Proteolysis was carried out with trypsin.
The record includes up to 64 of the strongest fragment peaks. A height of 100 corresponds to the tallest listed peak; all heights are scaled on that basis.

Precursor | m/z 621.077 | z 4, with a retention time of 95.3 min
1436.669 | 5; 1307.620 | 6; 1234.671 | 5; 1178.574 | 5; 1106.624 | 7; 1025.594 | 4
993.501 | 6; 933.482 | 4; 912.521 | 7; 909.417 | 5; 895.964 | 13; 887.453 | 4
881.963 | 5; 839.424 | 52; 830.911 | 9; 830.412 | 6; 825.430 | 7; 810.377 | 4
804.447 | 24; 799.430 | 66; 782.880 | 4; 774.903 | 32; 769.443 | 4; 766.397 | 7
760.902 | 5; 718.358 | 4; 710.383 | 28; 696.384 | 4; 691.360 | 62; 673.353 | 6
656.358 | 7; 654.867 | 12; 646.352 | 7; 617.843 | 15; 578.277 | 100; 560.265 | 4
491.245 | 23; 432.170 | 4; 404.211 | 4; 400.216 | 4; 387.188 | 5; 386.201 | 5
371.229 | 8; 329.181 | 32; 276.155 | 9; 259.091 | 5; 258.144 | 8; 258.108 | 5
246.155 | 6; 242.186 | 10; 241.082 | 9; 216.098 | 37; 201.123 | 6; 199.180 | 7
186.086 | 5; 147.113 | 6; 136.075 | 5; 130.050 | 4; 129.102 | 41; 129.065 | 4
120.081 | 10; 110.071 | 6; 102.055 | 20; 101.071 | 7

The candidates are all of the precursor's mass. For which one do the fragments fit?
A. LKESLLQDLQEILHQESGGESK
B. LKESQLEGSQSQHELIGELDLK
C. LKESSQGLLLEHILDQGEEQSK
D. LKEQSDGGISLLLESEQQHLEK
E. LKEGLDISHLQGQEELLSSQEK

Final answer: E, LKEGLDISHLQGQEELLSSQEK. The b and y ions that match come to 3 for A, 4 for B, 5 for C, 4 for D and 20 for E.

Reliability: 99%
Assigned peaks:
578.277  y5
691.360  y6
839.424  b15++
129.102  y1-H2O
216.098  SQ internal
774.903  b14++
710.383  b13++
804.447  y7
491.245  y4
102.055  immonium E
617.843  b11++
895.964  b16++
242.186  b2
241.082  EE-H2O internal
276.155  y2
830.911  b15-NH3++
371.229  b3
258.144  y2-H2O
766.397  b14-NH3++
101.071  immonium Q
656.358  b6
646.352  b12++
1106.624  b10
110.071  immonium H
201.123  IS internal
830.412  b15-H2O++
147.113  y1
673.353  y6-H2O
386.201  y3-H2O
1234.671  b11
186.086  QG internal
258.108  QE internal
387.188  y3-NH3
259.091  EE internal
560.265  y5-H2O
933.482  y8
887.453  b16-NH3++
769.443  b7
432.170  SSQE internal
404.211  y3